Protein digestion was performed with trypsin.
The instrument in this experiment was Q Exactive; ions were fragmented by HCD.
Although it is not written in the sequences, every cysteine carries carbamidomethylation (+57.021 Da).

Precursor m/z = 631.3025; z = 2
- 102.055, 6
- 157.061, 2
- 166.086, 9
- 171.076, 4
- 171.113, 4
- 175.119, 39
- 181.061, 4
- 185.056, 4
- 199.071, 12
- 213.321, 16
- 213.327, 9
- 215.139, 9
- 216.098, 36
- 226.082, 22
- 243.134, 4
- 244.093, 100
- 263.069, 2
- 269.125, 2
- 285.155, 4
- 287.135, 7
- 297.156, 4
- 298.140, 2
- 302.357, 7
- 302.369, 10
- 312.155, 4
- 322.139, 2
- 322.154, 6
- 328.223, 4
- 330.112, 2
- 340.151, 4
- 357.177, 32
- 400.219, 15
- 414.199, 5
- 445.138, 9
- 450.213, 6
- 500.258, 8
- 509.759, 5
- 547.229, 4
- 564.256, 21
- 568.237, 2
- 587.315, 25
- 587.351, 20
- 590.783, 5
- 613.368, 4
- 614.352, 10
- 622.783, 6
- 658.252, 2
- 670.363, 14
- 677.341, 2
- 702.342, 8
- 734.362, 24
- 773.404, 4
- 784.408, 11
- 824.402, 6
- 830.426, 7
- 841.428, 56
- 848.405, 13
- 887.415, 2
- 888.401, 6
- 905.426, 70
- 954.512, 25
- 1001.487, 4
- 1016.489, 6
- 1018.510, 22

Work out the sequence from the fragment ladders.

Precursor: m/z 631.3025; charge: 2+; neutral mass: 1260.590 Da.

Reading the y ions from the C-terminus, with water plus a proton (19.018) as the start:
y1 175.119: +156.101 = R
y2 322.154: +147.035 = M(+15.99)
y3 450.213: +128.059 = Q
y4 564.256: +114.043 = N
y5 677.341: +113.085 = L/I
y6 734.362: +57.021 = G
y7 848.405: +114.043 = N
y8 905.426: +57.021 = G
y9 1018.510: +113.084 = L/I
From: last y ion; to: whole peptide (MH+); difference: 243.09 = possibly D + Q, or E + N, or G + W (order not shown)

The b ladder begins at 1.007 (a proton) and is read from the N-terminus:
b2 244.093: +243.086 = possibly D + Q, or E + N, or G + W (order not shown)
b3 357.177: +113.084 = L/I
b4 414.199: +57.022 = G

Putting the steps together: (243.086 Da)LGNGLNQM(ox)R. This is not a full sequence. L is written for L/I.

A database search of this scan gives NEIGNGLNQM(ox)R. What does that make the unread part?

243.086: NE, 243.086 by calculation
The whole peptide comes to 1260.588 Da, against 1260.590 measured.

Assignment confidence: 99%
Fragment matches: 175.119: y1 +R, 322.154: y2 +M(ox), 450.213: y3 +Q, 564.256: y4 +N, 677.341: y5 +L, 734.362: y6 +G, 848.405: y7 +N, 905.426: y8 +G, 1018.510: y9 +I, 509.759: y9++, 244.093: b2 +NE, 357.177: b3 +I, 414.199: b4 +G, 500.258: y4-CH4SO, 547.229: y4-NH3, 670.363: y6-CH4SO, 784.408: y7-CH4SO, 841.428: y8-CH4SO, 888.401: y8-NH3, 954.512: y9-CH4SO, 1001.487: y9-NH3, 226.082: b2-H2O, 340.151: b3-NH3, 568.237: b6-NH3, 216.098: a2, 622.783: p-NH3++, 171.113: int. IG, 215.139: int. EI-CO, 243.134: int. EI, 285.155: int. IGN, 102.055: Imm-E